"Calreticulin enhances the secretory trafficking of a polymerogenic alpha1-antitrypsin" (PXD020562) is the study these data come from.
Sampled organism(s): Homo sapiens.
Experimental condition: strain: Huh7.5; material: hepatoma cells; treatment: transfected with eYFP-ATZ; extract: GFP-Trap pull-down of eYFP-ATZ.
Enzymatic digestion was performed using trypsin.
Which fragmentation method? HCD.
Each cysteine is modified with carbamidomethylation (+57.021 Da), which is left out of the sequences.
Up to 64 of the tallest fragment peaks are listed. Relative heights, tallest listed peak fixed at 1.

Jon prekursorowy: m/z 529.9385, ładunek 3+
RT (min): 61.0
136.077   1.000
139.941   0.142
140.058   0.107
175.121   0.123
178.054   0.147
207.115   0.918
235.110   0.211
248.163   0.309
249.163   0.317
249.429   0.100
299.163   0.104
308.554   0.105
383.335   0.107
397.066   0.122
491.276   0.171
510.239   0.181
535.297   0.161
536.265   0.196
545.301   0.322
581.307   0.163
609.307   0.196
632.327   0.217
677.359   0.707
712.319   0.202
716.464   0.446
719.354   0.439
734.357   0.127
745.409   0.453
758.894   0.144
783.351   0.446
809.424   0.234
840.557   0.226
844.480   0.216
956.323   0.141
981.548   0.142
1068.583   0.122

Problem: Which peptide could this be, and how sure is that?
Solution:
#1 AYGVESHVLSPAETK 0.99

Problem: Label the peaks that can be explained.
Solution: 248.16 y(2), 545.30 y(5), 632.33 y(6), 745.41 y(7), 844.48 y(8), 981.55 y(9), 491.28 y(9)^2, 1068.58 y(10), 677.36 y(13)^2, 758.89 y(14)^2, 235.11 b(2), 207.12 a(2), 136.08 immonium Y

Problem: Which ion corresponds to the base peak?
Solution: Ion: immonium Y. m/z: 136.077. Corresponds to the immonium ion of tyrosine.

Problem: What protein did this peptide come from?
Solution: Sarcosine dehydrogenase, mitochondrial (SARDH, Q9UL12), residues 174 to 188.